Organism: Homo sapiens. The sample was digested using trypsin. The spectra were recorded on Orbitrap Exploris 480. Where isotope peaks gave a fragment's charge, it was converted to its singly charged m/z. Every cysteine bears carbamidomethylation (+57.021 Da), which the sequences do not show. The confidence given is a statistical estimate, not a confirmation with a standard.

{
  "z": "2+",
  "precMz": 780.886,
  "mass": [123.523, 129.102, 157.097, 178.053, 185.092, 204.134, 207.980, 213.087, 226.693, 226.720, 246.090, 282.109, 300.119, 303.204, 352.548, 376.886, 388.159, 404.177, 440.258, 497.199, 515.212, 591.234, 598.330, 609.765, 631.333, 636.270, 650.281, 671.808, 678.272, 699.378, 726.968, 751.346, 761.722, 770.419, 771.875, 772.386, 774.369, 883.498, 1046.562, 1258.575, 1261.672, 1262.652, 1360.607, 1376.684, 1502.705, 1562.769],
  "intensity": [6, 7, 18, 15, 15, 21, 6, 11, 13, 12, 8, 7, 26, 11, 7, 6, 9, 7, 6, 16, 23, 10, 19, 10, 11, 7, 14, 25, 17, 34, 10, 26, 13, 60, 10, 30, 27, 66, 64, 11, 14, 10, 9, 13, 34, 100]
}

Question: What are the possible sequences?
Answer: SPDSQYLATGTHVGK [high, 99%]

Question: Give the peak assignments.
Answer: 204.134 y2; 303.204 y3; 440.258 y4; 598.330 y6; 699.378 y7; 770.419 y8; 883.498 y9; 1046.562 y10; 1261.672 y12; 631.333 y12²⁺; 1376.684 y13; 185.092 b2; 300.119 b3; 515.212 b5; 678.272 b6; 1258.575 b12; 129.102 y1-H2O; 282.109 b3-H2O; 497.199 b5-H2O; 157.097 a2; 650.281 a6; 771.875 precursor-H2O²⁺; 213.087 internal PD

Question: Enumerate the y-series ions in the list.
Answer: y2, y3, y4, y6, y7, y8, y9, y10, y12 and y13.